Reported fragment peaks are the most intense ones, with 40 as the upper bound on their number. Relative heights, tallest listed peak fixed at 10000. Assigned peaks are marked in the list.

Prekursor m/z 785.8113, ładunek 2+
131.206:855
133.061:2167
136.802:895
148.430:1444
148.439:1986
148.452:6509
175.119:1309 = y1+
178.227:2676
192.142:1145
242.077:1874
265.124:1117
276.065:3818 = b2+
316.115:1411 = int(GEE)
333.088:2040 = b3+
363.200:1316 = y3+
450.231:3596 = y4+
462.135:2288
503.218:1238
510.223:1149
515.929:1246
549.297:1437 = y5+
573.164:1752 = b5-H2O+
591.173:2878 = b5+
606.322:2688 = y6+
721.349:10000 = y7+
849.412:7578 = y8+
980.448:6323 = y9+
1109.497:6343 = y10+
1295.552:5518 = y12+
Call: DC(+57.02)GEEMQN(+0.98)GVSTSR (prob. 0.99)
PTMs: carbamidomethylation on C2 and deamidation on N8; Precursor error: +2.9 ppm; Share of listed intensity explained: 69%; Bond coverage: 11 of 13; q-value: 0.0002; Residues whose order the peaks leave open: D1-C2, T12-S13

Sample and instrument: Peptides were produced with trypsin as the protease. How were the spectra acquired? On Orbitrap Fusion Lumos, using HCD.